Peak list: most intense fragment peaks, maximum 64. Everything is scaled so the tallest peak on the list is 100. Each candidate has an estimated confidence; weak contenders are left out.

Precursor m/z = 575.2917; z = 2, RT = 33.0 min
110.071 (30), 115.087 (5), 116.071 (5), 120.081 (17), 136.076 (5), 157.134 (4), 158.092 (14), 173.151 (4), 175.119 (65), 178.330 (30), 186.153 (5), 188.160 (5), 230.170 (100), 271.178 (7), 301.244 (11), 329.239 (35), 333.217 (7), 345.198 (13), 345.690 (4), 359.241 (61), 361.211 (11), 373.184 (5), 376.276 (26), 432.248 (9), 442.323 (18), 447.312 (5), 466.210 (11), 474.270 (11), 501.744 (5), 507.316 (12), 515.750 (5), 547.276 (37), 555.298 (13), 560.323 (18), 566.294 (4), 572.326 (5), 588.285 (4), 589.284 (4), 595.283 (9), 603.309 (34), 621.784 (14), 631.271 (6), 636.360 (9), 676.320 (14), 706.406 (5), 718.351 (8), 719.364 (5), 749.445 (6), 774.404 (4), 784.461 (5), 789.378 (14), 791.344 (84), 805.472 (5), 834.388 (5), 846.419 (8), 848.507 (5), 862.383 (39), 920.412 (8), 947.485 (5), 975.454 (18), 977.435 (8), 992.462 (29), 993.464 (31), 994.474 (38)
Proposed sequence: (+229.16)-MADEDALR, probability 0.99
Theoretical neutral mass: 1148.5699 Da
Mass error: -0.9 ppm
Intensity explained: 49%
Protein match: E3 ubiquitin-protein ligase BRE1A (RNF20, Q5VTR2)
Protein positions: 695-702
Protein's organism: Homo sapiens
Precursor neutral mass: 1148.569 Da
Stretches of unproven order: none
Assignments:
  158.092 y1-NH3
  175.119 y1
  230.170 tag ion
  271.178 y2-NH3
  333.217 a1
  359.241 y3
  361.211 b1
  432.248 b2
  474.270 y4
  547.276 b3
  566.294 prec-H2O 2+
  603.309 y5
  676.320 b4
  789.378 y7
  791.344 b5
  834.388 a6
  862.383 b6

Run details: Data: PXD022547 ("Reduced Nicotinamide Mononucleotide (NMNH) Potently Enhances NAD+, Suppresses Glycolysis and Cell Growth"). The biological source of the sample is Homo sapiens. Conditions of this sample: material: cultured cells. Enzymatic digestion was performed using trypsin. Fragment spectra were generated by HCD and measured on Orbitrap Fusion Lumos.